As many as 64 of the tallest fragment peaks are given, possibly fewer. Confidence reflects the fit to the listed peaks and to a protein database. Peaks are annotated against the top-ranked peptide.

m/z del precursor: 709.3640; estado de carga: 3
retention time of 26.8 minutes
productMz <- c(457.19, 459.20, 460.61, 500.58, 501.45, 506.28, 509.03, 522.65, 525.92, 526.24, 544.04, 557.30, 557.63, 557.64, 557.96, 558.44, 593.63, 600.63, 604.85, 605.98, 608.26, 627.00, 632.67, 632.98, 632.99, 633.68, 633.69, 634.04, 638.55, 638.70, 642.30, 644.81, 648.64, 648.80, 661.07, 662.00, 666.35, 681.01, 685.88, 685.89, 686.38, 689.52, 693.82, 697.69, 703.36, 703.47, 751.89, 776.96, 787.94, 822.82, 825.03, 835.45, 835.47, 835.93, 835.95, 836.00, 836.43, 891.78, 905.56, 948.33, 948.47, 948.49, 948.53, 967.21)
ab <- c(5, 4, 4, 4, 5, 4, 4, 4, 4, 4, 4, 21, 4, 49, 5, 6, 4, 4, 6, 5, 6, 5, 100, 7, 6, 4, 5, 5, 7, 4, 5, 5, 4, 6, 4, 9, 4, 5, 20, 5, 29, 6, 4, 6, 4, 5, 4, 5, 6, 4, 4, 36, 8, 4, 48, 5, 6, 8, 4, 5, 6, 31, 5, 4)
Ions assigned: 685.88 -> y13^2; 835.45 -> y16^2 +PAM; 948.49 -> y18^2 +PE; 632.67 -> y18^3; 666.35 -> y19^3 +T; 457.19 -> b4; 703.36 -> p-H2O^3; 835.95 -> y16^2+i
Sequence: ETPEPAMPSGVYRPPGARLT
Match probability: 60%

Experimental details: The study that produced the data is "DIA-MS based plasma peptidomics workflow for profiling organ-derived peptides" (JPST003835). Biological source: Mus musculus. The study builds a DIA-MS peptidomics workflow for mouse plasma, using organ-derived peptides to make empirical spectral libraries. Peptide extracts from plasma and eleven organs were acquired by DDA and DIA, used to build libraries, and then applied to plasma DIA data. Sample details: material: liver; extract: endogenous peptide extract. Was there a digestion step? No, the peptides were measured without protease treatment. The data come from timsTOF HT.